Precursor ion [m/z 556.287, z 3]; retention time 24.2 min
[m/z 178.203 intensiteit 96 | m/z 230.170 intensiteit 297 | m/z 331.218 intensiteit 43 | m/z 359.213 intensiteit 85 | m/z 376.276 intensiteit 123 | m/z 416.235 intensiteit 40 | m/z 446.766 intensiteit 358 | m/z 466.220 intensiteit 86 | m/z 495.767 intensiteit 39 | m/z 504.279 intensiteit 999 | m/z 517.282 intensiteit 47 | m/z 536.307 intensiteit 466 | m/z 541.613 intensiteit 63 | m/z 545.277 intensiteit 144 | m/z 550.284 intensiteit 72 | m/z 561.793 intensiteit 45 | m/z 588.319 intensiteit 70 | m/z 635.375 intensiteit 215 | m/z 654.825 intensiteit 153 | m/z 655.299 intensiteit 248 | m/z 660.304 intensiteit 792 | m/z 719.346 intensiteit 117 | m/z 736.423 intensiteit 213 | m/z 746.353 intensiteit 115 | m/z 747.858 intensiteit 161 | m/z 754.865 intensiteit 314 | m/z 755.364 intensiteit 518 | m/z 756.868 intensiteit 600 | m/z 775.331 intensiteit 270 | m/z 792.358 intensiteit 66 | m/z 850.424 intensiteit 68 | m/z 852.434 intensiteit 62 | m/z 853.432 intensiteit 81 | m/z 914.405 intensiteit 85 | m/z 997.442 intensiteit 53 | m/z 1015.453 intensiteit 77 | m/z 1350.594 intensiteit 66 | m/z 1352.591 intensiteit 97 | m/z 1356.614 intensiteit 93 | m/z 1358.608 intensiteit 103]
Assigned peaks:
y_1: 376.276
y_2: 536.307
y_3: 635.375
y_4: 736.423
y_5(2+): 446.766
y_6(2+): 504.279
y_7(2+): 561.793
y_9(2+): 654.825
b_1: 359.213
b_2: 416.235
b_3: 545.277
b_4: 660.304
b_5: 775.331
b_6(2+): 466.220
y_6-NH3(2+): 495.767
b_6-NH3: 914.405
b_7-NH3: 1015.453
a_1: 331.218
a_3: 517.282
p-H2O(3+): 550.284
cleaved tag: 230.170
Potential peptides:
- [TMT6plex]-EGEDDRTVC[Carbamidomethyl]K[TMT6plex] (very strong)
Chemical formula: C62[13C]8H117N17[15N]2O25S
Explained intensity: 61%
Bonds covered: 9 of 9
Species: Mus musculus
Order not fixed by the main ion series: none

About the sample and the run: Sample source (organism): Mus musculus. The sample: run type: fraction series; material: liver; genotype: Hlcs floxed; time: 24 h fasted; tmt mix: eGFP-injected control and iCre-injected Hlcs liver knockout; fraction: 5. Peptides were generated by digestion with trypsin. Spectra from Orbitrap Fusion Lumos, fragmentation method HCD.